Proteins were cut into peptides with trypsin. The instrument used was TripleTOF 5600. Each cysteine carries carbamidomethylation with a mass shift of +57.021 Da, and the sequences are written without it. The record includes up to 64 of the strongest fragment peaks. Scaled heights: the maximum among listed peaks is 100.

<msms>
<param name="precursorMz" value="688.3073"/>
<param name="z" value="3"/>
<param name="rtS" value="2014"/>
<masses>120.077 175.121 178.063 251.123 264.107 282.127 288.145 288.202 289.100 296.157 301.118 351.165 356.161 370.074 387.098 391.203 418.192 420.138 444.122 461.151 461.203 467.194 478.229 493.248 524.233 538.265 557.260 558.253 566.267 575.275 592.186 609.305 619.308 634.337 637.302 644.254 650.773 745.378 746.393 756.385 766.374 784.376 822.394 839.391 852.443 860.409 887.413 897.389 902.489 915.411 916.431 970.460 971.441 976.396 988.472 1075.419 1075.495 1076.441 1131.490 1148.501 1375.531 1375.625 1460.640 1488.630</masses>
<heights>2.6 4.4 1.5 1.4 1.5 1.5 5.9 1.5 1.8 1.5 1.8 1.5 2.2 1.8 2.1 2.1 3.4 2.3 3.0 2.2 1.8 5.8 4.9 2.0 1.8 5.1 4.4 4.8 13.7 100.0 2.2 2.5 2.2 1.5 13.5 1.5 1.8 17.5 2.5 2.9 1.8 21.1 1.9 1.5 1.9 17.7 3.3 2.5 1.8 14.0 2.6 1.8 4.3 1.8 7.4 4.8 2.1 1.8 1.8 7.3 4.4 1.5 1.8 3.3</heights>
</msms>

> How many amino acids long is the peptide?
19 amino acid residues.

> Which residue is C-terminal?
The residue is arginine (R).

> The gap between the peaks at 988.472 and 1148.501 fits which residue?
The interval measures 160.029 and matches cysteine (C) with carbamidomethylation, residue mass 160.031.

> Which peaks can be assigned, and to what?
y1 +R 175.121
y4 +SSE 478.229
y5 +P 575.275
y5++ 288.145
y7 +GI 745.378
y8 +D 860.409
y9 +Q 988.472
y10 +C 1148.501
b5 467.194
b6 +V 566.267
b7 +A 637.302
b8 +F 784.376
b9 +M 915.411
b13 1375.531
b14 +I 1488.630
y4-NH3 461.203
y5-H2O 557.260
y5-NH3 558.253
y9-H2O 970.460
y9-NH3 971.441
y10-NH3 1131.490
b3-H2O 264.107
b8-H2O 766.374
b9-H2O 897.389
b12-H2O++ 650.773
a7 609.305
a9 887.413
a14 1460.640
internal-MCQ 420.138

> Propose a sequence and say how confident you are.
SGHGQVAFMCQDGIPSSER - near certain, 99%

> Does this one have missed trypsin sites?
None.

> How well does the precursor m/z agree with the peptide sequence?
The theoretical m/z is 688.3072, which gives an error of +0.2 ppm.

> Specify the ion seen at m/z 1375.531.
Ion: b13. m/z: 1375.531. Corresponds to the first 13 residues (SGHGQVAFMCQDG), charge 1+.

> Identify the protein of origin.
Serotransferrin (A0A8C1RNZ1), residues 216 to 234 (other genes whose proteins hold it: 12).